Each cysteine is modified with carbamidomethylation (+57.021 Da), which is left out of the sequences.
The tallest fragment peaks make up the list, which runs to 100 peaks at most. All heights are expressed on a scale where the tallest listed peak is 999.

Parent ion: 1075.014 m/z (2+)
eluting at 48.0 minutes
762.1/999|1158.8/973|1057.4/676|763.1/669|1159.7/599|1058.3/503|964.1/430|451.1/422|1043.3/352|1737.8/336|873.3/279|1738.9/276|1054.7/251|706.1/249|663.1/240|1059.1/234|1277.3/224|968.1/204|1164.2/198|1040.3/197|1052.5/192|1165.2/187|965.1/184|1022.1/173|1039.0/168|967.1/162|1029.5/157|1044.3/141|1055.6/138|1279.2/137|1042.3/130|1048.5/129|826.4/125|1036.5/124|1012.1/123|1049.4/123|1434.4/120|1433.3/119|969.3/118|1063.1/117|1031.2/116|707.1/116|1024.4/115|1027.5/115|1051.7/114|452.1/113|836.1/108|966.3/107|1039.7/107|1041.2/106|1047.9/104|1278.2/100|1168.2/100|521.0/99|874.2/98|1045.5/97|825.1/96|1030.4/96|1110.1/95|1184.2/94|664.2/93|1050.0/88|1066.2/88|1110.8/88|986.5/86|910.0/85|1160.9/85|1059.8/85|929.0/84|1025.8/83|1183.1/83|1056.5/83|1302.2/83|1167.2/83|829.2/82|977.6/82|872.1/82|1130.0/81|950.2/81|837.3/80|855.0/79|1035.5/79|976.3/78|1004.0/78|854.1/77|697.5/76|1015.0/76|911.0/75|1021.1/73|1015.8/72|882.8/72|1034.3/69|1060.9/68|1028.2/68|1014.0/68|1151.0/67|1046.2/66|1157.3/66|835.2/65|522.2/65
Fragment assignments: 521.0: y4, 706.1: y7, 707.1: y7 isotope, 835.2: y8, 854.1: b9-H2O, 855.0: b9-NH3, 872.1: b9, 964.1: y9, 965.1: y9 isotope, 967.1: b10-H2O or y19++, 968.1: b10-NH3, 969.3: b10-NH3 isotope, 1024.4: y20++, 1046.2: y10-NH3, 1063.1: y10, 1157.3: a12, 1164.2: y11, 1277.3: y12, 1278.2: y12 isotope, 1433.3: y14, 1434.4: y14 isotope
Peptide candidates: {"TDINGNTGVLTVEEGGASCVR": 0.90}
PTMs: only the fixed ones | Calculated mass: 2148.0117 Da | Bonds covered: 9 of 20

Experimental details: Cleaved with trypsin. Fragment ions were generated by CID. Fragment masses are of low resolution, good to about 0.5 m/z.